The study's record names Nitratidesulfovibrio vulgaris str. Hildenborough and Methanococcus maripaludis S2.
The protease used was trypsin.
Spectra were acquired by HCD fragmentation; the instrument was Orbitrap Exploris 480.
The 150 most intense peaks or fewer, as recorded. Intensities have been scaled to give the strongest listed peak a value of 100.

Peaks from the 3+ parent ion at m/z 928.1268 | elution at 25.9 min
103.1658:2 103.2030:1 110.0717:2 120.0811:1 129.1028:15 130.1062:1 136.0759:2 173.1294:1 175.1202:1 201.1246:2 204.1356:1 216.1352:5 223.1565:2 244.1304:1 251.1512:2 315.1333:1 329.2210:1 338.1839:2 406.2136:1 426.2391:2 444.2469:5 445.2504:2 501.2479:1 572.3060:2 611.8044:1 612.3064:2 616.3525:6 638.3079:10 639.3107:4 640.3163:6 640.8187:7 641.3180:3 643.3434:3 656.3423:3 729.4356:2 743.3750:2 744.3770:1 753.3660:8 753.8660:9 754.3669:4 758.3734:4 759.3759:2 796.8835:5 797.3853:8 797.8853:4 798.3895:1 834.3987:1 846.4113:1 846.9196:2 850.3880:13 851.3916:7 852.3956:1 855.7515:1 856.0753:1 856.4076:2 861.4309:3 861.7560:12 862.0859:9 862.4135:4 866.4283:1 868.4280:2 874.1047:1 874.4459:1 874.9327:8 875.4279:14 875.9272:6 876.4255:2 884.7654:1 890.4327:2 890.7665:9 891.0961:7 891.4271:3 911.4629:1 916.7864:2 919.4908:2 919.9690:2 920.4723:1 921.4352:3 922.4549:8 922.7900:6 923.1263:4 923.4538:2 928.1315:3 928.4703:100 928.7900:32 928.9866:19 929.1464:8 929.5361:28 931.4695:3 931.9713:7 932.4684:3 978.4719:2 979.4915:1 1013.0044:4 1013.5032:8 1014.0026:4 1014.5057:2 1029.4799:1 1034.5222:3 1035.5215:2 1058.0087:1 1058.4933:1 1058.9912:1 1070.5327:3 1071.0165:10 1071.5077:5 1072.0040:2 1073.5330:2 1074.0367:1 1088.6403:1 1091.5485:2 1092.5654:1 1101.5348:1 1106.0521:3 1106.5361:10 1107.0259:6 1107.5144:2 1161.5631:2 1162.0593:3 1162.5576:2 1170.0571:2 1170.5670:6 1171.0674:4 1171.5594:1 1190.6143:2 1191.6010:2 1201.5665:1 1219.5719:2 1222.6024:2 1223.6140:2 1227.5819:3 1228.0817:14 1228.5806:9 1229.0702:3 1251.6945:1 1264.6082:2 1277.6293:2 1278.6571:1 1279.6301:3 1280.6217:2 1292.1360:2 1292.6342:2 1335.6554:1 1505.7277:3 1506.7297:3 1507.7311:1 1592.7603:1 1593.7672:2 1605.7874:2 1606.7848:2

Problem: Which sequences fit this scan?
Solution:
#1 LSKDQADYIGVSPEGPFKPDHYRY (99%)

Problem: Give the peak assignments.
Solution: 338.1839 [y2+], 501.2479 [y3+], 638.3079 [y4+], 850.3880 [y6+], 978.4719 [y7+], 1222.6024 [y9+], 611.8044 [y9++], 1279.6301 [y10+], 640.3163 [y10++], 1505.7277 [y12+], 753.3660 [y12++], 1592.7603 [y13+], 796.8835 [y13++], 846.4113 [y14++], 874.9327 [y15++], 931.4695 [y16++], 1013.0044 [y17++], 1170.0571 [y20++], 1227.5819 [y21++], 890.4327 [y23+++], 201.1246 [b2+], 329.2210 [b3+], 444.2469 [b4+], 572.3060 [b5+], 643.3434 [b6+], 758.3734 [b7+], 921.4352 [b8+], 1034.5222 [b9+], 1091.5485 [b10+], 1190.6143 [b11+], 1277.6293 [b12+], 1161.5631 [y20-NH3++], 426.2391 [b4-H2O+], 1073.5330 [b10-H2O+], 743.3750 [b14-H2O++], 1292.1360 [b23-H2O++], 173.1294 [a2+], 922.4549 [precursor-NH3+++], 928.1315 [precursor+++], 244.1304 [int(GVS)], 315.1333 [int(DQA)], 656.3423 [int(PEGPFK)], 110.0717 [immonium H], 120.0811 [immonium F], 136.0759 [immonium Y], 445.2504 [b4+ isotope], 612.3064 [y9++ isotope], 639.3107 [y4+ isotope], 640.8187 [y10++ isotope], 641.3180 [y10++ 2nd isotope], 753.8660 [y12++ isotope], 754.3669 [y12++ 2nd isotope], 759.3759 [b7+ isotope], 797.3853 [y13++ isotope], 797.8853 [y13++ 2nd isotope], 798.3895 [y13++ 3rd isotope], 846.9196 [y14++ isotope], 851.3916 [y6+ isotope], 852.3956 [y6+ 2nd isotope], 875.4279 [y15++ isotope], 875.9272 [y15++ 2nd isotope], 876.4255 [y15++ 3rd isotope], 922.7900 [precursor-NH3+++ isotope], 923.1263 [precursor-NH3+++ 2nd isotope], 923.4538 [precursor-NH3+++ 3rd isotope], 931.9713 [y16++ isotope], 932.4684 [y16++ 2nd isotope], 1013.5032 [y17++ isotope], 1014.0026 [y17++ 2nd isotope], 1014.5057 [y17++ 3rd isotope], 1035.5215 [b9+ isotope], 1162.0593 [y20-NH3++ isotope], 1162.5576 [y20-NH3++ 2nd isotope], 1223.6140 [y9+ isotope], 1292.6342 [b23-H2O++ isotope], 1506.7297 [y12+ isotope], 1507.7311 [y12+ 2nd isotope], 1593.7672 [y13+ isotope]